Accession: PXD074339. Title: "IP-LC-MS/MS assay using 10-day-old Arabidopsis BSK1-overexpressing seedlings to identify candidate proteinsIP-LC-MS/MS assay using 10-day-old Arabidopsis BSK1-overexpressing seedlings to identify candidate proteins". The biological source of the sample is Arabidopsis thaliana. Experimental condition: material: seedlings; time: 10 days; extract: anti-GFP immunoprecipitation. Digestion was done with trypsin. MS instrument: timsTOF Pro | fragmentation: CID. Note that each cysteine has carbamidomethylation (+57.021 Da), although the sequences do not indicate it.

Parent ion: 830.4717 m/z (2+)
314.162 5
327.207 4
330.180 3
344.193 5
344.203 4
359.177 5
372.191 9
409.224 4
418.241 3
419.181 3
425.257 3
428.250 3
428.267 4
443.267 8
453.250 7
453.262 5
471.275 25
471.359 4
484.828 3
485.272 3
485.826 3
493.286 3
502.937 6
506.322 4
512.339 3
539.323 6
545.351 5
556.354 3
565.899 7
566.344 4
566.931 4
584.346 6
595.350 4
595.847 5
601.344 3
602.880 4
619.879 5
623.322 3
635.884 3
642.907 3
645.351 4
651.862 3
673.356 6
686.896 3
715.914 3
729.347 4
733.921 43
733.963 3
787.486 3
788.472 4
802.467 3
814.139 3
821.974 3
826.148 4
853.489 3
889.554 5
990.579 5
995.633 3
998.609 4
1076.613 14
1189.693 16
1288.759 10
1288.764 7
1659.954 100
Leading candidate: GSGGLVLSTTEIEKLR
Confidence: 90%
Elemental formula: C71H126N20O25
Monoisotopic mass: 1658.9203 Da
Precursor error: +5.1 ppm
Share of listed intensity explained: 42%
Cleavages seen: 5 of 15
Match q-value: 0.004
Measured neutral mass: 1658.929 Da
Order not fixed by the main ion series: G1-L5, S8-T10, E11-I12, E13-R16
Assigned peaks:
545.351	y4
787.486	y6
1076.613	y9
1189.693	y10
595.350	y10++
1288.759	y11
372.191	b5
584.346	b7
635.884	y11-H2O++
453.250	b6-H2O
566.344	b7-H2O
556.354	a7
821.974	prec-NH3++
1659.954	prec
595.847	y10++ iso1